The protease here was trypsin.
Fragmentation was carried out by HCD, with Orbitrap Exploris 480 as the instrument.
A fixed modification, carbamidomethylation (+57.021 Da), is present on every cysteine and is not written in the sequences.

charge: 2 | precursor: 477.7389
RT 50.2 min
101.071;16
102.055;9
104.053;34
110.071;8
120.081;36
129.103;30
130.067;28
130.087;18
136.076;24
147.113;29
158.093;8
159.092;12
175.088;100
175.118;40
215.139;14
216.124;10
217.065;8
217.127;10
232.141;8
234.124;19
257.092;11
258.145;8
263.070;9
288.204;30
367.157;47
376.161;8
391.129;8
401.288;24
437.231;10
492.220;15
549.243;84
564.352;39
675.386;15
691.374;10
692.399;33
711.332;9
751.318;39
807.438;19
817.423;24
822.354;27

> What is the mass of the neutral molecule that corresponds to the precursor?
953.463 Da. Working: subtract the proton mass 1.00728 from the m/z, then multiply by 2.

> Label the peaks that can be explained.
| m/z | ion |
|---|---|
| 175.118 | y1 |
| 288.204 | y2 |
| 401.288 | y3 |
| 564.352 | y4 |
| 807.438 | y6 |
| 263.070 | b2 |
| 391.129 | b3 |
| 158.093 | y1-NH3 |
| 675.386 | y5-NH3 |
| 101.071 | immonium Q |
| 104.053 | immonium M |
| 136.076 | immonium Y |

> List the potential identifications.
M[Oxidation]DQYILR (prob. 0.99)

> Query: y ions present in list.
y1, y2, y3, y4 and y6.